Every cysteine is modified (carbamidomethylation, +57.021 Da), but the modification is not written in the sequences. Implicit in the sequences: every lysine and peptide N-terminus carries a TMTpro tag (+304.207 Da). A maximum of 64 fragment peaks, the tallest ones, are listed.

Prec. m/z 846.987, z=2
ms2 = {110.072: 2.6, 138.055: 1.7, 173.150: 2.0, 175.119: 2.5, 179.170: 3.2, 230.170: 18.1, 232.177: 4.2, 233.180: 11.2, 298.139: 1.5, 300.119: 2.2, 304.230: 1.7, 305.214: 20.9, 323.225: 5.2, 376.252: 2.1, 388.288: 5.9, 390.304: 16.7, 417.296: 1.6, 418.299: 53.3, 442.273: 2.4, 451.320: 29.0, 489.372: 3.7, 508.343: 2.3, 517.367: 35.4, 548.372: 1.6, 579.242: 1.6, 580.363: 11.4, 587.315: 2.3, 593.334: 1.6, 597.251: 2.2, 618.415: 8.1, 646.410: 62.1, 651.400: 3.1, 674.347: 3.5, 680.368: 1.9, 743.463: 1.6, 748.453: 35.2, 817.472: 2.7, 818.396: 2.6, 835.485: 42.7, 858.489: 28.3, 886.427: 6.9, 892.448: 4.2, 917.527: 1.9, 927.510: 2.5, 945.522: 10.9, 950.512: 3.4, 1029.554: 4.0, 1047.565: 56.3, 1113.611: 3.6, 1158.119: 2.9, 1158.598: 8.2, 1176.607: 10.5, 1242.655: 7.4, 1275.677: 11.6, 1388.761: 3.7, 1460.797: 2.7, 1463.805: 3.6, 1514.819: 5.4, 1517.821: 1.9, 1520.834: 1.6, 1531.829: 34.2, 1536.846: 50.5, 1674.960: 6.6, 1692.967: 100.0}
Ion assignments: y1 = 451.320 | y2 = 580.363 | y3 = 651.400 | y4 = 748.453 | y5 = 835.485 | y6 = 950.512 | y7 = 1047.565 | y8 = 1176.607 | y9 = 1275.677 | b1 = 418.299 | b2 = 517.367 | b3 = 646.410 | b4 = 743.463 | b5 = 858.489 | b6 = 945.522 | b8 = 1113.611 | b9 = 1242.655 | y5-18 = 817.472 | y7-18 = 1029.554 | y8-18 = 1158.598 | b6-18 = 927.510 | a1 = 390.304 | a2 = 489.372 | a3 = 618.415 | a6 = 917.527 | parent = 1692.967 | int PAE = 298.139 | int PDS = 300.119 | int PDSPAE = 597.251 | cleaved tag = 305.214
Assignment: LVEPDSPAEK (prob. 0.99)
Modified residues: only the fixed ones
Molecular formula: C63[13C]14H127N13[15N]4O24
Calculated monoisotopic mass: 1691.9591 Da
Bond coverage: 9 of 9
Source protein: Na(+)/H(+) exchange regulatory cofactor NHE-RF (SLC9A3R1, A0A9F2WIJ0)
Residues: 42-51
Species: Python bivittatus
Stretches of unproven order: none

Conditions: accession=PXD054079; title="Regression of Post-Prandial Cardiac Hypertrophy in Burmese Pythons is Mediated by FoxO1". The origin of the sample is Python bivittatus. Recorded for this sample: material: heart ventricle tissue; mixed: pooled feeding timepoints (TMT multiplex). The digesting enzyme was trypsin. Instrument = Q Exactive HF-X. Peaks come from MaxQuant's processed lists, in which most multiply charged fragments are given as 1+.